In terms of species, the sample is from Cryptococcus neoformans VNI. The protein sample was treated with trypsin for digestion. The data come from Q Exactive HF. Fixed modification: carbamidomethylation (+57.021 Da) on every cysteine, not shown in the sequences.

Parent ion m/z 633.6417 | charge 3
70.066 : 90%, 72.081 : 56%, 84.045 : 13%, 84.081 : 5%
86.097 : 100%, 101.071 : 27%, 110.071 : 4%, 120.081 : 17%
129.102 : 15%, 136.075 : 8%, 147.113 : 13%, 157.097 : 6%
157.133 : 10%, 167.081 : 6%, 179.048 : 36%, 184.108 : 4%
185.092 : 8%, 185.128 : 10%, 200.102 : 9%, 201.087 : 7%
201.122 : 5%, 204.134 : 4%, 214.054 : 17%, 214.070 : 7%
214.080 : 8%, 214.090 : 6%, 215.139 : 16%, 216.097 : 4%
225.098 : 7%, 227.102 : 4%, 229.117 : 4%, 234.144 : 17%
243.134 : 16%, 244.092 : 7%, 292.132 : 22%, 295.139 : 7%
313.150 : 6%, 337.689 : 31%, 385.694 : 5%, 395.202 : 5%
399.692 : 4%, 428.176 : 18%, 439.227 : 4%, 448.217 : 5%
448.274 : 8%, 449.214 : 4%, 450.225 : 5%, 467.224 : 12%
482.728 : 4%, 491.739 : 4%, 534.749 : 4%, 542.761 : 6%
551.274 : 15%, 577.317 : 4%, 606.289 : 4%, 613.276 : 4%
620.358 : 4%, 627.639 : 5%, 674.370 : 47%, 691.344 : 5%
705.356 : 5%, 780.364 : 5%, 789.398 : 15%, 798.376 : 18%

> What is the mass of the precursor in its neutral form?
(m/z − 1.00728) × 3 = 1897.903 Da.

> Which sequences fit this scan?
IESHPSFPSQDPETISK (99%)

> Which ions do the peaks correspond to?
147.113 y1, 234.144 y2, 448.274 y4, 577.317 y5, 674.370 y6, 337.689 y6^2, 789.398 y7, 395.202 y7^2, 551.274 y10^2, 243.134 b2, 467.224 b4, 798.376 b7, 399.692 b7^2, 448.217 b8^2, 491.739 b9^2, 613.276 b11^2, 129.102 y1-18, 450.225 y8-18^2, 542.761 y10-17^2, 449.214 b4-18, 780.364 b7-18, 482.728 b9-18^2, 215.139 a2, 439.227 a4, 627.639 precursor-18^3, 157.097 internal PS-28, 167.081 internal PS-18, 185.092 internal PS, 201.122 internal IS, 216.097 internal SQ, 225.098 internal SH, 227.102 internal PE, 244.092 internal QD, 295.139 internal PSQ-18, 313.150 internal PSQ, 428.176 internal PSQD, 70.066 immonium P, 84.045 immonium E-18, 84.081 immonium K-17, 86.097 immonium L/I, 101.071 immonium Q, 110.071 immonium H, 120.081 immonium F

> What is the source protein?
aromatic-amino-acid transaminase (CNAG_06555, J9VVV6), residues 394 to 410.

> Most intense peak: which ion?
The ion at m/z 86.097 is immonium L/I, corresponding to the immonium ion of leucine or isoleucine.

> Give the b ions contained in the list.
b2, b4, b7, b8, b9 and b11.

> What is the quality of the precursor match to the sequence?
Calculated m/z 633.6425 implies an error of -1.3 ppm.